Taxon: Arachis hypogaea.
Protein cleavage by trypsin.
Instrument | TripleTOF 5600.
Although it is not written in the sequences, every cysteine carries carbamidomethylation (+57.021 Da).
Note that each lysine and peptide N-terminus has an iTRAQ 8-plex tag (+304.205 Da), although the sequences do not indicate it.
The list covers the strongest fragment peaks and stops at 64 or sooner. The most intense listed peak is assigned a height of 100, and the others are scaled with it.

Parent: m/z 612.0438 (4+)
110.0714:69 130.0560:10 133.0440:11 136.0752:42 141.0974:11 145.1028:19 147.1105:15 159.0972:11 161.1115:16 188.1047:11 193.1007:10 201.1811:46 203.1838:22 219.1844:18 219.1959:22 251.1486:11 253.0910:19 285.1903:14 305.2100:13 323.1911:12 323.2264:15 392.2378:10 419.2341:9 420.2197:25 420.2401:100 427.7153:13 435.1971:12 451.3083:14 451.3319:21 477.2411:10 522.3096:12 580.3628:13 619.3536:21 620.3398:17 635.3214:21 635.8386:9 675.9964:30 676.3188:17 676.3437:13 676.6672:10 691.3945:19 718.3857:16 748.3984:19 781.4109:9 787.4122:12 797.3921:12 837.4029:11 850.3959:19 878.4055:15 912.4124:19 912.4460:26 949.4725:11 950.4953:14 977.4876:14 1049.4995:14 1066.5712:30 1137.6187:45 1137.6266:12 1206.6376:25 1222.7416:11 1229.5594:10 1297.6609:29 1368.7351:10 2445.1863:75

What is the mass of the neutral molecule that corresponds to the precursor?
A neutral mass of 2444.146 Da follows from (m/z − 1.00728) × 4.

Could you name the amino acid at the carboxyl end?
Lysine, symbol K.

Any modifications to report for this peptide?
Nope.

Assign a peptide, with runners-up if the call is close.
DYRDVLACVHDGCEK
Conf.: very high

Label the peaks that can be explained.
mz,ion
420.2401,b1+
2445.1863,parent+
110.0714,immonium H
1137.6187,b7+
136.0752,immonium Y
675.9964,y14+++
1066.5712,b6+
1297.6609,b8+
912.4460,y5+
451.3083,y1+
1049.4995,y6+
305.2100,tag ion
427.7153,b4++
580.3628,y2+
797.3921,y4+
787.4122,y11-H2O++
435.1971,internal YRD
133.0440,immonium C(cam)
837.4029,b4-NH3+
392.2378,a1+
477.2411,b5++

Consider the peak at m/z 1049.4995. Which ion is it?
m/z 1049.4995: y6+, the last 6 residues (HDGCEK), charge 1+.

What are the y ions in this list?
y1, y2, y4, y5, y6 and y14.

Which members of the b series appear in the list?
b1, b4, b5, b6, b7 and b8.

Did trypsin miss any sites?
1 altogether: after R3.